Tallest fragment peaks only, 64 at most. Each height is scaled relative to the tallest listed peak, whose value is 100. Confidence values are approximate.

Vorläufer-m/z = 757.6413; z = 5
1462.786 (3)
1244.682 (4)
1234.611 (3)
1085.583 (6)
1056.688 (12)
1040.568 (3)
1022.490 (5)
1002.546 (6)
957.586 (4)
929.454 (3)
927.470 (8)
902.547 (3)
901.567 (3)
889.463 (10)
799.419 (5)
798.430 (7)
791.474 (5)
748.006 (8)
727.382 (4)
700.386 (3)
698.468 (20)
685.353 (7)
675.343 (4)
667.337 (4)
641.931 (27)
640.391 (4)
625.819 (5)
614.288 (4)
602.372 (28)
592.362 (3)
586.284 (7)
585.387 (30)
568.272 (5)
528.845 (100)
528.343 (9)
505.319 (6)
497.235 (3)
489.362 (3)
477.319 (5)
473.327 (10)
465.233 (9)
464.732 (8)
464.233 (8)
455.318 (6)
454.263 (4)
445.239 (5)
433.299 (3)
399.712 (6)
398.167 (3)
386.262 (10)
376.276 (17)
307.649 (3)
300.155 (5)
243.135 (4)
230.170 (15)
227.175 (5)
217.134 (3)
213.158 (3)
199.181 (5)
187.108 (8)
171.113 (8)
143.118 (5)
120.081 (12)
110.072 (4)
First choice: VAEGTQVLELPFK[+229.1629]GDDITM[+15.9949]VLILPK[+229.1629]PEK[+229.1629]
How sure: 0.60
Close rivals: VAEGTQVLELP[+15.9949]FK[+229.1629]GDDITMVLILPK[+229.1629]PEK[+229.1629] (prob. 0.40)
Localization is not certain.
Protein match: Antithrombin-III (SERPINC1, P01008)
Protein positions: 295-322
Peak annotations for the leading candidate: 120.081 [immonium F] | 143.118 [a2] | 171.113 [b2] | 199.181 [int LI-CO] | 213.158 [int VL] | 227.175 [int LI] | 230.170 [cleaved tag] | 243.135 [int LE] | 300.155 [b3] | 376.276 [y1] | 455.318 [int PK[+229.1629]] | 505.319 [y2] | 528.845 [y5++] | 568.272 [b6-H2O] | 585.387 [y6++] | 586.284 [b6] | 602.372 [y3] | 641.931 [y7++] | 667.337 [b7-H2O] | 685.353 [b7] | 698.468 [y8++] | 748.006 [y9++] | 798.430 [b8] | 889.463 [int PFK[+229.1629]GDD] | 927.470 [b9] | 1040.568 [b10] | 1056.688 [y5]

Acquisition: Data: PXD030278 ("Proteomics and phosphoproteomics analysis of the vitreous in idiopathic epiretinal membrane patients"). The sample originates from Homo sapiens. Vitreous lysed with protease and phosphatase inhibitors, acetone-precipitated, trypsin-digested, TMT-labelled, high-pH RP fractionated into 9 fractions, IMAC phosphopeptide enrichment; nanoLC-MS/MS on Orbitrap Exploris 480 with FAIMS, DDA HCD. Recorded for this sample: material: vitreous humor. Protein cleavage by trypsin. Spectra from Orbitrap Exploris 480, fragmentation method HCD.